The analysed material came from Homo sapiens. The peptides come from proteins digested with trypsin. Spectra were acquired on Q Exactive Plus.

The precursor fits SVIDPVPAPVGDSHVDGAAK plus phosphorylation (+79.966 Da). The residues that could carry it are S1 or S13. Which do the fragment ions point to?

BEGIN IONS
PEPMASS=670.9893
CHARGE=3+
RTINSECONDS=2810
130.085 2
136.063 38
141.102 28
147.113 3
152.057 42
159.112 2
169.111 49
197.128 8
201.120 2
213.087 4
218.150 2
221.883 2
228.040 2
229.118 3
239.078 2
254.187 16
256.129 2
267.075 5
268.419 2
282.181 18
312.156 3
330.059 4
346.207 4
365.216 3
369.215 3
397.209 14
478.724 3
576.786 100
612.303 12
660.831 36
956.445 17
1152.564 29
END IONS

S[Phospho]VIDPVPAPVGDSHVDGAAK, with S1 as the site. The modification must be on S1, not on S13, to fit y12²⁺ at 576.786, y14²⁺ at 660.831 and y12 at 1152.564.

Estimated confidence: 99%
Assignments:
147.11 → y1
218.15 → y2
346.21 → y4
478.72 → y10²⁺
1152.56 → y12
576.79 → y12²⁺
612.30 → y13²⁺
660.83 → y14²⁺
267.08 → b2
956.45 → b9
130.09 → y1-NH3
201.12 → y2-NH3
282.18 → b3-H3PO4
397.21 → b4-H3PO4
239.08 → a2
197.13 → PV internal
213.09 → DP internal
229.12 → ID internal
312.16 → DPV internal
365.22 → PVPA internal